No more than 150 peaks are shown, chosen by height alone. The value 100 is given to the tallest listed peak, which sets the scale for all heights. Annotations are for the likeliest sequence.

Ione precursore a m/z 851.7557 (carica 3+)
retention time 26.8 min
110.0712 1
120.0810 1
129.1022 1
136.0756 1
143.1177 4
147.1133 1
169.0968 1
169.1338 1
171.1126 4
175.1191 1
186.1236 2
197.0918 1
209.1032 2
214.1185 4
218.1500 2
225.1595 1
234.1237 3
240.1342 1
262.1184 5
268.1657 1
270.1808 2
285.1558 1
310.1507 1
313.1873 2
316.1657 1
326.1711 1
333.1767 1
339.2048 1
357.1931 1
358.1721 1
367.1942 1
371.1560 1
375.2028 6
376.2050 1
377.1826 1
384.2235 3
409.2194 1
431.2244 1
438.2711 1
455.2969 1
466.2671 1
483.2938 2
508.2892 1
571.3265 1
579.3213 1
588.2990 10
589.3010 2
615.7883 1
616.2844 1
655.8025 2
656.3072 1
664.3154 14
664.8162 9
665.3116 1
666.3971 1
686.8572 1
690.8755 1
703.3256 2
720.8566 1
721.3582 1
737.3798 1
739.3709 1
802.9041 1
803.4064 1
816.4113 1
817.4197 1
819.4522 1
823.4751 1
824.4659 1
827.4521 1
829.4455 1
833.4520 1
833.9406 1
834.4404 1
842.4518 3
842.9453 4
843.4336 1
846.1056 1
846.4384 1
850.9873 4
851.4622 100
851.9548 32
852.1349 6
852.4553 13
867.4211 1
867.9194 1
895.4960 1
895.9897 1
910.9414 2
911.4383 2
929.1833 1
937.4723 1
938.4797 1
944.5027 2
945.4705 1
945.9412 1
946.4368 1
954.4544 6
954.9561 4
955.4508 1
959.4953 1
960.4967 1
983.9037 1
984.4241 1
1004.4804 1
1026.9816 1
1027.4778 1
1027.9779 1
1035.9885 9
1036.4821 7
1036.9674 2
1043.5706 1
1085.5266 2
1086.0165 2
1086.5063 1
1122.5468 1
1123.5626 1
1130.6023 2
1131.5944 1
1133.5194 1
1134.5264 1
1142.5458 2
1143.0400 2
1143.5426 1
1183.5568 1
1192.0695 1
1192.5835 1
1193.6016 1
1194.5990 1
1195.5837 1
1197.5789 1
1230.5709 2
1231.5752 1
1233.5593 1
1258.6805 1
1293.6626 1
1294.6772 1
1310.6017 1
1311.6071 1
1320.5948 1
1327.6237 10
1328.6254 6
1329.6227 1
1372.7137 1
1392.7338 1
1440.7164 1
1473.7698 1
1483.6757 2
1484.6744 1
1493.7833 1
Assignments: 147.1133 (y1), 218.1500 (y2), 333.1767 (y3), 588.2990 (y6), 703.3256 (y7), 816.4113 (y8), 944.5027 (y9), 1043.5706 (y10), 1130.6023 (y11), 1258.6805 (y12), 1372.7137 (y13), 686.8572 (y13++), 1473.7698 (y14), 737.3798 (y14++), 802.9041 (y15++), 867.4211 (y16++), 910.9414 (y17++), 954.4544 (y18++), 1035.9885 (y19++), 1085.5266 (y20++), 1142.5458 (y21++), 1192.0695 (y22++), 171.1126 (b2), 270.1808 (b3), 384.2235 (b4), 483.2938 (b5), 129.1022 (y1-H2O), 945.9412 (y18-NH3++), 1026.9816 (y19-H2O++), 1183.5568 (y22-NH3++), 367.1942 (b4-NH3), 466.2671 (b5-NH3), 143.1177 (a2), 455.2969 (a5), 186.1236 (int. VN-CO), 214.1185 (int. VN), 313.1873 (int. VVN), 326.1711 (int. LDP), 371.1560 (int. DPSA), 377.1826 (int. NVY), 136.0756 (imm Y), 589.3010 (y6 13C), 803.4064 (y15++ 13C), 817.4197 (y8 13C), 867.9194 (y16++ 13C), 911.4383 (y17++ 13C), 946.4368 (y18-NH3++ 13C), 954.9561 (y18++ 13C), 955.4508 (y18++ 13C2), 1027.4778 (y19-H2O++ 13C), 1027.9779 (y19-H2O++ 13C2), 1036.4821 (y19++ 13C), 1143.0400 (y21++ 13C), 1143.5426 (y21++ 13C2)
Leading candidate: AVVNVYSSEMTNQSVKLDPSADAK
Posterior probability: 99%
Mods: none
Calculated mass: 2552.2428 Da
Bonds covered: 20 of 23
Protein: Uncharacterized protein (Amuc_1969, B2UNR6)
Location: 242-265
Protein's organism: Akkermansia muciniphila
Observed mass: 2552.245 Da
Residues the ladder does not order: A1-V2, P19-A21

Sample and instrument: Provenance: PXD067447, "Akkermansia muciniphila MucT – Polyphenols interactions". Sample origin: Akkermansia muciniphila ATCC BAA-835. Digestion: trypsin. Which instrument and fragmentation? Orbitrap Exploris 480 and HCD.